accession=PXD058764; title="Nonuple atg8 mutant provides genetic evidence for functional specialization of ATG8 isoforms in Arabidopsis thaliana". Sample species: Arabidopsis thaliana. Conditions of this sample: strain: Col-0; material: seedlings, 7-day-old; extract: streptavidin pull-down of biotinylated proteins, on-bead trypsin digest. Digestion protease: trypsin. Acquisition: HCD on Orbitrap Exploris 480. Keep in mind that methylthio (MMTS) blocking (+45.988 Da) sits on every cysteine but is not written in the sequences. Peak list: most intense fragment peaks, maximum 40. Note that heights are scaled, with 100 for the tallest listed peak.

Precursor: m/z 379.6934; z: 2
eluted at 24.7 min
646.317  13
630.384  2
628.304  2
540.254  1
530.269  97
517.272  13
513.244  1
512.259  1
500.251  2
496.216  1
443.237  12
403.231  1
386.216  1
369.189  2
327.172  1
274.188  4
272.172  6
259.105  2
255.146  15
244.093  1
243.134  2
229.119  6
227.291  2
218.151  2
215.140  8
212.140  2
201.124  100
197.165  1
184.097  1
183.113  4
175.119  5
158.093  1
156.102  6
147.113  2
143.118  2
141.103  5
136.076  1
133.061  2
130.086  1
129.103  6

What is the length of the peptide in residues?
7 residues in total.

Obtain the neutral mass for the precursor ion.
757.372 Da = 2 × (m/z − 1.00728).

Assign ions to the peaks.
175.119 y1; 272.172 y2; 386.216 y3; 443.237 y4; 530.269 y5; 229.119 b2; 158.093 y1-17; 255.146 y2-17; 369.189 y3-17; 512.259 y5-18; 513.244 y5-17; 201.124 a2; 259.105 int SGN

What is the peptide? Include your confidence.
{"DISGNPR": "99%"}

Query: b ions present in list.
b2.

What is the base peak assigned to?
m/z: 201.124 | Ion: a2 | Description: the first 2 residues (DI), charge 1+, minus CO